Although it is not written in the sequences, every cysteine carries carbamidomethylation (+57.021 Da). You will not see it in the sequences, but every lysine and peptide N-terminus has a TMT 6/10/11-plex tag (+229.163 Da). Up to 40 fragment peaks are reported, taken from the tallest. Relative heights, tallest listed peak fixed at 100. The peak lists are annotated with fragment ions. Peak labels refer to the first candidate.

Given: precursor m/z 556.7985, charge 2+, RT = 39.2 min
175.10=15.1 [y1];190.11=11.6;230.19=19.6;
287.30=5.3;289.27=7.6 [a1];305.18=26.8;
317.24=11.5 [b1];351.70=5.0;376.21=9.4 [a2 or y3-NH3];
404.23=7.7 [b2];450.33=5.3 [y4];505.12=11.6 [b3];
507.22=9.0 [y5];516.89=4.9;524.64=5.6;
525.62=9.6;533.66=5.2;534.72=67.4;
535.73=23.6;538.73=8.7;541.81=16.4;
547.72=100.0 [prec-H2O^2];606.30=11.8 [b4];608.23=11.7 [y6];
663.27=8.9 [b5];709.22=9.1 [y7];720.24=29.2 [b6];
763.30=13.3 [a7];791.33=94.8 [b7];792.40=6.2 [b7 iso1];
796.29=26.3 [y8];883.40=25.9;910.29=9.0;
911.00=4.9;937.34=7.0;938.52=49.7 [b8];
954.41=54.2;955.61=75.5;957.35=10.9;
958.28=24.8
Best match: SSTTGGAFR
Assignment confidence: confident
Monoisotopic mass: 1111.5825 Da
Error: -0.0 ppm
Share of listed intensity explained: 51%
Cleavages seen: 8 of 8
Observed mass: 1111.582 Da

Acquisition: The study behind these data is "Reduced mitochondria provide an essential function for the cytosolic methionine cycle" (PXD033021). The sample analysed here came from Paratrimastix pyriformis. Conditions of this sample: material: cells; tmt channels: differential centrifugation subcellular fractions (LOPIT). Cleaved with trypsin. Acquisition details: instrument Orbitrap Fusion, fragmentation CID. Expect fragment mass errors of up to 0.5 m/z.